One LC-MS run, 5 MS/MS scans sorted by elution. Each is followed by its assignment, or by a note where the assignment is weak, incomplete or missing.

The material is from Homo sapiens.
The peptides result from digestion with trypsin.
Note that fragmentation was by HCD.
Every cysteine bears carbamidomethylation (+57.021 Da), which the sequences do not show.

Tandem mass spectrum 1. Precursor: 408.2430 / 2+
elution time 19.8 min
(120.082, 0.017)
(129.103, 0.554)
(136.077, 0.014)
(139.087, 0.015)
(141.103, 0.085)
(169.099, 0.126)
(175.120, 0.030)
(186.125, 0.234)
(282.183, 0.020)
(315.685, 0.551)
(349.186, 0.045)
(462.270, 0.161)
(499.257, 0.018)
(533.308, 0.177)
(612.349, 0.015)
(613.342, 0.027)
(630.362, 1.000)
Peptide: GKPALSSR (confidence 99%)
Calculated monoisotopic mass: 814.4661 Da
Labelled peaks:
(120.082, 0.017) n/a
(129.103, 0.554) n/a
(136.077, 0.014) n/a
(139.087, 0.015) n/a
(141.103, 0.085) n/a
(169.099, 0.126) b2-NH3
(175.120, 0.030) y1
(186.125, 0.234) b2
(282.183, 0.020) PAL internal
(315.685, 0.551) y6(2+)
(349.186, 0.045) y3
(462.270, 0.161) y4
(499.257, 0.018) n/a
(533.308, 0.177) y5
(612.349, 0.015) y6-H2O
(613.342, 0.027) n/a
(630.362, 1.000) y6

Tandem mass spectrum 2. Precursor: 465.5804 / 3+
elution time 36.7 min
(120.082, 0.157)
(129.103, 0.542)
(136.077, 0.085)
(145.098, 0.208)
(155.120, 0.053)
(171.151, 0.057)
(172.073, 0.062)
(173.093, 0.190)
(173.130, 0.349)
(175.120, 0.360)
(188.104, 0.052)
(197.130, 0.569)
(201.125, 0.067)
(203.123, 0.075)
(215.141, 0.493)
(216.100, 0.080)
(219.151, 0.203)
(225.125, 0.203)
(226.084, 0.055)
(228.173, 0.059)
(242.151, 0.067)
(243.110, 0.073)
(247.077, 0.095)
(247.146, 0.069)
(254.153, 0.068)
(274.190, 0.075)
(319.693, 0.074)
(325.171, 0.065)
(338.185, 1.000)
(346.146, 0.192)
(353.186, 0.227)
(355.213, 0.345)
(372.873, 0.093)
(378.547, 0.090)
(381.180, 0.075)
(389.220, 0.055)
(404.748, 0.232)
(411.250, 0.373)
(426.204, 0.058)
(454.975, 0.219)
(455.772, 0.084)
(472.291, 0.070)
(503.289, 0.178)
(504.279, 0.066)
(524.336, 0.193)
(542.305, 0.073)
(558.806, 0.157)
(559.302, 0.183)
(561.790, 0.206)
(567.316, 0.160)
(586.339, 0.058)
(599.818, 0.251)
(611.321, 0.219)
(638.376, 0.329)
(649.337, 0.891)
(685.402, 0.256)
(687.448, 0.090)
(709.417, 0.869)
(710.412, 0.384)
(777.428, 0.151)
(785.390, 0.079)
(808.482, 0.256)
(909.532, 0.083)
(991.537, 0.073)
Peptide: ELQN[+0.9840]TVANLHVR (confidence 50%) / ELQNTVANLHVR selected as M+1 (confidence 35%) / something else (confidence 15%)
Labelled peaks for the leading candidate:
(120.082, 0.157) n/a
(129.103, 0.542) n/a
(136.077, 0.085) n/a
(145.098, 0.208) n/a
(155.120, 0.053) n/a
(171.151, 0.057) n/a
(172.073, 0.062) n/a
(173.093, 0.190) n/a
(173.130, 0.349) n/a
(175.120, 0.360) y1
(188.104, 0.052) n/a
(197.130, 0.569) n/a
(201.125, 0.067) n/a
(203.123, 0.075) n/a
(215.141, 0.493) a2
(216.100, 0.080) n/a
(219.151, 0.203) n/a
(225.125, 0.203) b2-H2O
(226.084, 0.055) n/a
(228.173, 0.059) n/a
(242.151, 0.067) n/a
(243.110, 0.073) n/a
(247.077, 0.095) n/a
(247.146, 0.069) n/a
(254.153, 0.068) n/a
(274.190, 0.075) y2
(319.693, 0.074) y5(2+)
(325.171, 0.065) n/a
(338.185, 1.000) n/a
(346.146, 0.192) n/a
(353.186, 0.227) b3-H2O
(355.213, 0.345) y6(2+)
(372.873, 0.093) n/a
(378.547, 0.090) n/a
(381.180, 0.075) n/a
(389.220, 0.055) n/a
(404.748, 0.232) y7(2+)
(411.250, 0.373) y3
(426.204, 0.058) n/a
(454.975, 0.219) n/a
(455.772, 0.084) n/a
(472.291, 0.070) n/a
(503.289, 0.178) n/a
(504.279, 0.066) n/a
(524.336, 0.193) y4
(542.305, 0.073) n/a
(558.806, 0.157) n/a
(559.302, 0.183) n/a
(561.790, 0.206) n/a
(567.316, 0.160) n/a
(586.339, 0.058) n/a
(599.818, 0.251) n/a
(611.321, 0.219) n/a
(638.376, 0.329) y5
(649.337, 0.891) n/a
(685.402, 0.256) n/a
(687.448, 0.090) n/a
(709.417, 0.869) y6
(710.412, 0.384) n/a
(777.428, 0.151) n/a
(785.390, 0.079) n/a
(808.482, 0.256) y7
(909.532, 0.083) y8
(991.537, 0.073) n/a

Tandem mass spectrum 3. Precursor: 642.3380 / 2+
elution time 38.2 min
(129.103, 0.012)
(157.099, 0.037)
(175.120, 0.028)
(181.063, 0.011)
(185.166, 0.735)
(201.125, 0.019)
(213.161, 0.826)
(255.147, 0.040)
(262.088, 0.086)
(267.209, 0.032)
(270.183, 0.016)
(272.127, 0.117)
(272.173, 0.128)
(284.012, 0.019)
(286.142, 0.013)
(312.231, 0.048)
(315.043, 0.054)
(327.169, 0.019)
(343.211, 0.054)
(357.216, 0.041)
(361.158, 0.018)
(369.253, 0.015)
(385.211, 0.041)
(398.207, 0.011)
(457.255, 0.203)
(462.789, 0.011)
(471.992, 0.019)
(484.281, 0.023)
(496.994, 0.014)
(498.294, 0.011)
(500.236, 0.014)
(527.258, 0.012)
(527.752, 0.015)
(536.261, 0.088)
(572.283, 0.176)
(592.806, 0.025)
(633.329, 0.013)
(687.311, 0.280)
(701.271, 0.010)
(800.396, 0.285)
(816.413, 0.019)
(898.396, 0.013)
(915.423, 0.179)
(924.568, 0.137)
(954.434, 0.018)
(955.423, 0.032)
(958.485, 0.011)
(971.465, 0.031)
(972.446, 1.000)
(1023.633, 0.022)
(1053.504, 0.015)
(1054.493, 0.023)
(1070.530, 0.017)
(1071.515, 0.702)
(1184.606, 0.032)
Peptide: VLVGDLN[+0.9840]DNAPR (confidence 99%)
Calculated monoisotopic mass: 1282.6517 Da
Labelled peaks:
(129.103, 0.012) VG-CO internal
(157.099, 0.037) VG internal
(175.120, 0.028) y1
(181.063, 0.011) n/a
(185.166, 0.735) a2
(201.125, 0.019) n/a
(213.161, 0.826) b2
(255.147, 0.040) y2-NH3
(262.088, 0.086) n/a
(267.209, 0.032) n/a
(270.183, 0.016) LVG internal
(272.127, 0.117) VGD internal
(272.173, 0.128) y2
(284.012, 0.019) n/a
(286.142, 0.013) GDL internal
(312.231, 0.048) b3
(315.043, 0.054) n/a
(327.169, 0.019) n/a
(343.211, 0.054) y3
(357.216, 0.041) n/a
(361.158, 0.018) n/a
(369.253, 0.015) b4
(385.211, 0.041) LVGD internal
(398.207, 0.011) n/a
(457.255, 0.203) y4
(462.789, 0.011) n/a
(471.992, 0.019) n/a
(484.281, 0.023) b5
(496.994, 0.014) n/a
(498.294, 0.011) n/a
(500.236, 0.014) n/a
(527.258, 0.012) y10-H2O(2+)
(527.752, 0.015) y10-NH3(2+)
(536.261, 0.088) y10(2+)
(572.283, 0.176) y5
(592.806, 0.025) y11(2+)
(633.329, 0.013) precursor-H2O(2+)
(687.311, 0.280) y6
(701.271, 0.010) n/a
(800.396, 0.285) y7
(816.413, 0.019) n/a
(898.396, 0.013) y8-NH3
(915.423, 0.179) y8
(924.568, 0.137) n/a
(954.434, 0.018) y9-H2O
(955.423, 0.032) y9-NH3
(958.485, 0.011) n/a
(971.465, 0.031) n/a
(972.446, 1.000) y9
(1023.633, 0.022) n/a
(1053.504, 0.015) y10-H2O
(1054.493, 0.023) y10-NH3
(1070.530, 0.017) n/a
(1071.515, 0.702) y10
(1184.606, 0.032) y11

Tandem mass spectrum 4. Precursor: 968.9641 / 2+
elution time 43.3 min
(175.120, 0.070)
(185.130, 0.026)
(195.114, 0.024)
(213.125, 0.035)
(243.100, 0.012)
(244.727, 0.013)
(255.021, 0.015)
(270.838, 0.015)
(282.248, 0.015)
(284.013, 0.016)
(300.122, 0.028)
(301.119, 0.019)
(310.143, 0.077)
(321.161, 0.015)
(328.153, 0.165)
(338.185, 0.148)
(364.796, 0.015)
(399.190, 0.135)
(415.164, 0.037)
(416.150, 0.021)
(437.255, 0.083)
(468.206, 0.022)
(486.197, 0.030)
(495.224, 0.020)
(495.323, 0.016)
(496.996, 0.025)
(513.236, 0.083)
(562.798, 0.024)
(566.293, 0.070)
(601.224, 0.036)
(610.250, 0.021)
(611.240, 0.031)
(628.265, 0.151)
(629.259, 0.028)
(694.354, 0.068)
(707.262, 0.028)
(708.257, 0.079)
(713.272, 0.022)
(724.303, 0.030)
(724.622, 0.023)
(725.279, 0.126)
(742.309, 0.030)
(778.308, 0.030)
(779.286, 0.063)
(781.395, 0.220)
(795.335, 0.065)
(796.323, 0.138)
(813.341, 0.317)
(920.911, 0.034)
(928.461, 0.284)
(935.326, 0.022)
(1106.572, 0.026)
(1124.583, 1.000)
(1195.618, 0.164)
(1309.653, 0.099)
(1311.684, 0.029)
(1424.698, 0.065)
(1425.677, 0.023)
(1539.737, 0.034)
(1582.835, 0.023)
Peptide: VLDANDNAPVFN[+0.9840]QSLYR (confidence 45%) / VLDANDNAPVFNQ[+0.9840]SLYR (confidence 40%)
Labelled peaks for the leading candidate:
(175.120, 0.070) y1
(185.130, 0.026) n/a
(195.114, 0.024) n/a
(213.125, 0.035) n/a
(243.100, 0.012) n/a
(244.727, 0.013) n/a
(255.021, 0.015) n/a
(270.838, 0.015) n/a
(282.248, 0.015) n/a
(284.013, 0.016) n/a
(300.122, 0.028) n/a
(301.119, 0.019) DAN internal
(310.143, 0.077) n/a
(321.161, 0.015) y2-NH3
(328.153, 0.165) n/a
(338.185, 0.148) y2
(364.796, 0.015) n/a
(399.190, 0.135) n/a
(415.164, 0.037) ANDN internal
(416.150, 0.021) n/a
(437.255, 0.083) n/a
(468.206, 0.022) n/a
(486.197, 0.030) n/a
(495.224, 0.020) n/a
(495.323, 0.016) n/a
(496.996, 0.025) n/a
(513.236, 0.083) n/a
(562.798, 0.024) y9(2+)
(566.293, 0.070) n/a
(601.224, 0.036) n/a
(610.250, 0.021) n/a
(611.240, 0.031) n/a
(628.265, 0.151) n/a
(629.259, 0.028) n/a
(694.354, 0.068) n/a
(707.262, 0.028) n/a
(708.257, 0.079) n/a
(713.272, 0.022) n/a
(724.303, 0.030) n/a
(724.622, 0.023) n/a
(725.279, 0.126) n/a
(742.309, 0.030) n/a
(778.308, 0.030) n/a
(779.286, 0.063) n/a
(781.395, 0.220) y6
(795.335, 0.065) n/a
(796.323, 0.138) n/a
(813.341, 0.317) n/a
(920.911, 0.034) n/a
(928.461, 0.284) y7
(935.326, 0.022) n/a
(1106.572, 0.026) y9-H2O
(1124.583, 1.000) y9
(1195.618, 0.164) y10
(1309.653, 0.099) y11
(1311.684, 0.029) n/a
(1424.698, 0.065) y12
(1425.677, 0.023) n/a
(1539.737, 0.034) n/a
(1582.835, 0.023) n/a

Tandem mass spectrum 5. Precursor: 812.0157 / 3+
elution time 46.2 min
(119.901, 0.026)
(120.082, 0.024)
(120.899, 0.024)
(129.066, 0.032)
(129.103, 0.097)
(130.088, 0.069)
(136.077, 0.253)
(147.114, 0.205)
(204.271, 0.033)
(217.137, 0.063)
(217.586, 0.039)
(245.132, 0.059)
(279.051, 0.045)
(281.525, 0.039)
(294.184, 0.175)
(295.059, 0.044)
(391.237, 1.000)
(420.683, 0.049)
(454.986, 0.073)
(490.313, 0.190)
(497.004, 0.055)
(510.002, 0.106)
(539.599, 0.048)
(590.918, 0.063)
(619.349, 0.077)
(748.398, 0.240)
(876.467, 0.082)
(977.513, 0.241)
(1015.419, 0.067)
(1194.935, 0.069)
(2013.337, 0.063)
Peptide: DKDSGQN[+0.9840]GMVTCYTQEEVPFK (confidence 65%) / DKDSGQNGMVTCYTQEEVPFK selected as M+1 (confidence 15%) / DKDSGQ[+0.9840]NGMVTCYTQEEVPFK (confidence 10%)
Labelled peaks for the leading candidate:
(119.901, 0.026) n/a
(120.082, 0.024) imm F
(120.899, 0.024) n/a
(129.066, 0.032) n/a
(129.103, 0.097) y1-H2O
(130.088, 0.069) y1-NH3
(136.077, 0.253) imm Y
(147.114, 0.205) y1
(204.271, 0.033) n/a
(217.137, 0.063) PF-CO internal
(217.586, 0.039) n/a
(245.132, 0.059) PF internal
(279.051, 0.045) n/a
(281.525, 0.039) n/a
(294.184, 0.175) y2
(295.059, 0.044) n/a
(391.237, 1.000) y3
(420.683, 0.049) n/a
(454.986, 0.073) n/a
(490.313, 0.190) y4
(497.004, 0.055) n/a
(510.002, 0.106) n/a
(539.599, 0.048) n/a
(590.918, 0.063) n/a
(619.349, 0.077) y5
(748.398, 0.240) y6
(876.467, 0.082) y7
(977.513, 0.241) y8
(1015.419, 0.067) b10-H2O
(1194.935, 0.069) n/a
(2013.337, 0.063) n/a